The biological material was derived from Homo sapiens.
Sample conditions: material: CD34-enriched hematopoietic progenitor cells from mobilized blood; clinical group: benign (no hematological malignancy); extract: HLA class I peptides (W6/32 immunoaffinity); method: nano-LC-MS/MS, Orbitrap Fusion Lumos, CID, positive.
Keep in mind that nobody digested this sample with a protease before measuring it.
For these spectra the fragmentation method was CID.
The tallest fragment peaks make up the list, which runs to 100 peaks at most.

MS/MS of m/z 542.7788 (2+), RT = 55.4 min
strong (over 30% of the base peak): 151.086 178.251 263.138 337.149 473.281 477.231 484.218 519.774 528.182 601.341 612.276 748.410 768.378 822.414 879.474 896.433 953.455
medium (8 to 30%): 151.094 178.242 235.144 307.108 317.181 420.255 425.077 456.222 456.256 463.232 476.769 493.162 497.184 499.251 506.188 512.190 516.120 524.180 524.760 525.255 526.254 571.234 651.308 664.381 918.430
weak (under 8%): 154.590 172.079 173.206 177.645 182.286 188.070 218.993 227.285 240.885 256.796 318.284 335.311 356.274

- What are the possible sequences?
  [-17.0265]-QPQFQRQGL
Chance of being right: 99%

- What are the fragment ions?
  * 317.181 = y3
* 337.149 = b3
* 456.222 = a4
* 456.256 = y4-NH3
* 473.281 = y4
* 477.231 = b8²⁺
* 484.218 = b4
* 601.341 = y5
* 612.276 = b5
* 748.410 = y6
* 768.378 = b6
* 896.433 = b7
* 953.455 = b8

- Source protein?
  Mediator of RNA polymerase II transcription subunit 12 (MED12, Q93074), residues 2134 to 2142.

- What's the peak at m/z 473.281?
  At m/z 473.281: y4, corresponding to the last 4 residues (RQGL), charge 1+.

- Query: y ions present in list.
  y3, y4, y5 and y6.

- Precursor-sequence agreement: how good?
  The m/z should be 542.7803 in theory, so the error is -2.9 ppm.